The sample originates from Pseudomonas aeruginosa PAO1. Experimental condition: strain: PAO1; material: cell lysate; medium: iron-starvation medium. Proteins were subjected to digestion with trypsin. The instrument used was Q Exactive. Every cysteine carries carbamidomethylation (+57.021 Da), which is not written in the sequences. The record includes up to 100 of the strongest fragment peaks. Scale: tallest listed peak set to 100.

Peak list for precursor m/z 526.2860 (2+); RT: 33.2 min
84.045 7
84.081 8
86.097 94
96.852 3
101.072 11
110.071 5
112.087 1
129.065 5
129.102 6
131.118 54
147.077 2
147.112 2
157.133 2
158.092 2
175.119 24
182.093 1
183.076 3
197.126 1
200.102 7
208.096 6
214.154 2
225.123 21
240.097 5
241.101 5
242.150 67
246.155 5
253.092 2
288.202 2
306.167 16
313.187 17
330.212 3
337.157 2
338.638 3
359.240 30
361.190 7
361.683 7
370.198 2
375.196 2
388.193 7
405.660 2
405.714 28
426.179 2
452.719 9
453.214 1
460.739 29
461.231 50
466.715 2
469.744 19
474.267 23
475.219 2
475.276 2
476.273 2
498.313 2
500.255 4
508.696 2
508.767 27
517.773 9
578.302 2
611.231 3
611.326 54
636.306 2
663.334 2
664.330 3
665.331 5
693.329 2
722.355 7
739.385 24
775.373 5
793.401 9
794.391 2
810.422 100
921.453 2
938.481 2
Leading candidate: LQAQHDALR
Probability: 99%
Molecular formula: C44H74N16O14
Monoisotopic mass: 1050.5570 Da
Precursor error: +0.4 ppm
Cleavages seen: 8 of 8
Protein: Probable non-ribosomal peptide synthetase (PA2402, Q9I179)
Position in protein: 1142-1150
Precursor neutral mass: 1050.557 Da
Matched peaks:
y7+: 810.422
imm. L/I: 86.097
b2+: 242.150
y5+: 611.326
y8-NH3++: 461.231
y3+: 359.240
y8-H2O++: 460.739
y7++: 405.714
y1+: 175.119
y6+: 739.385
y4+: 474.267
b2-NH3+: 225.123
y8++: 469.744
b3+: 313.187
y5++: 306.167
imm. Q: 101.072
y7-NH3+: 793.401
precursor-NH3++: 517.773
imm. Q-NH3: 84.045
int QA: 200.102
y6-H2O++: 361.190
y6-NH3++: 361.683
y6-NH3+: 722.355
imm. H: 110.071
y8-NH3+: 921.453
y6++: 370.198
y8+: 938.481
y1-NH3+: 158.092
b5+: 578.302
y2+: 288.202
b6+: 693.329
a2+: 214.154
int HD: 253.092
imm. R-NH3: 112.087